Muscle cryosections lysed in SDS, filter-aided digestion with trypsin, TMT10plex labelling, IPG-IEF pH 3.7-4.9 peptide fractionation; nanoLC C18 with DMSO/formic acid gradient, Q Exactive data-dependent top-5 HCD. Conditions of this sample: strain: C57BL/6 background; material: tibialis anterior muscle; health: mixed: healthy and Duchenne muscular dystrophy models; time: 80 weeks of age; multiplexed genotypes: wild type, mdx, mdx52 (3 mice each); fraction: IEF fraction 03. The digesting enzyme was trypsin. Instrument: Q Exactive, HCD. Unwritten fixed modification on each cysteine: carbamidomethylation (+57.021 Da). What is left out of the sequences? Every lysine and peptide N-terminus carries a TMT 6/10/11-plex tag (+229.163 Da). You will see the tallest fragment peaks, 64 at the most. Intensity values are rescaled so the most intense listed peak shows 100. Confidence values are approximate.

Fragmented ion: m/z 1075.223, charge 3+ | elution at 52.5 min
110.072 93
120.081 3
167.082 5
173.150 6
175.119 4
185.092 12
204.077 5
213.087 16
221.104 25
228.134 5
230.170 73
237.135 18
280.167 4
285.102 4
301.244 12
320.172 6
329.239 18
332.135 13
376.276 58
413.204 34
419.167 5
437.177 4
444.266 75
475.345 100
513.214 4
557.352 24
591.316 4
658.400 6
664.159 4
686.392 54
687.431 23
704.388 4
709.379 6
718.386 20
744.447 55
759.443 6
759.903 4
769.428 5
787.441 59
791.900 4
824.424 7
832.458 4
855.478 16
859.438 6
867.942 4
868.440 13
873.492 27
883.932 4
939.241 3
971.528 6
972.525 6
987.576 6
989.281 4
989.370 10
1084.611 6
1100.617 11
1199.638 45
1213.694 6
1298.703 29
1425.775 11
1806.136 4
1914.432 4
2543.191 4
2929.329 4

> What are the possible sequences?
VDLETPSLDVHM[Oxidation]ESPDINIEGPDVK
Conf.: 0.99

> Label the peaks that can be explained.
475.345 = y2; 110.072 = imm(H); 444.266 = b2; 230.170 = whole tag; 787.441 = b5; 376.276 = y1; 744.447 = y5; 686.392 = b4; 1199.638 = b9; 413.204 = PSLD internal; 1298.703 = b10; 873.492 = y6; 557.352 = b3; 687.431 = y4; 718.386 = b11^2; 329.239 = b1; 237.135 = VH internal; 213.087 = PD internal; 855.478 = y6-18; 185.092 = PS internal; 301.244 = a1; 1425.775 = y11; 1100.617 = y8; 759.443 = a5; 658.400 = a4; 972.525 = b7 iso1; 971.528 = b7; 1213.694 = y9; 709.379 = b11-18^2; 1084.611 = b8; 167.082 = PS-18 internal; 228.134 = IN internal; 769.428 = b5-18; 285.102 = HM[Oxidation] internal; 704.388 = y11-18^2; 791.900 = b12^2; 513.214 = VHM[Oxidation]E internal

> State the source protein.
AHNAK nucleoprotein (Ahnak, E9Q616), residues 4727 to 4751.